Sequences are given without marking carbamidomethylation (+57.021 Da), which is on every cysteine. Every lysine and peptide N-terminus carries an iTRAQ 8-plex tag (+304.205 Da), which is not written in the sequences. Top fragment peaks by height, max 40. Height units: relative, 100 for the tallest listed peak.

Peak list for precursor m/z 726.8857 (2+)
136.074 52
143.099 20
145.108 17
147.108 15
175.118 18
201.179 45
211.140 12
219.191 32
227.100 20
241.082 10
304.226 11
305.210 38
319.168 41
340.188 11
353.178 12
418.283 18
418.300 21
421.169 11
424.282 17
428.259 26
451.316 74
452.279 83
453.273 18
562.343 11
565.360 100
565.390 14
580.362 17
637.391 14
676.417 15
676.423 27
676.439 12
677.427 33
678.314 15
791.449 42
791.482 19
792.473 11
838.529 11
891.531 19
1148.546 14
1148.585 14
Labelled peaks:
y1+	175.12
y3+	319.17
y6+	678.31
b1+	418.30
Peptide: LLEDIMDGSR
How sure: 90%
Competing matches: none found
Modified residues: only the fixed ones | Chemical formula: C54[13C]7H105N16[15N]O21S | Calculated monoisotopic mass: 1451.7597 Da | Precursor mass error: -2.0 ppm | Cleavages seen: 4 of 9 | Precursor neutral mass: 1451.757 Da | Residues whose order the peaks leave open: L2-D4, I5-D7, G8-S9

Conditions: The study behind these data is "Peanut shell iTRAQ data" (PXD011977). Origin (species): Arachis hypogaea. Sample details: run type: fraction series; material: shell; extract: high-pH reversed-phase peptide fraction; itraq channels: mixed treatment conditions. Enzymatic digestion was performed using trypsin. Acquired on TripleTOF 5600.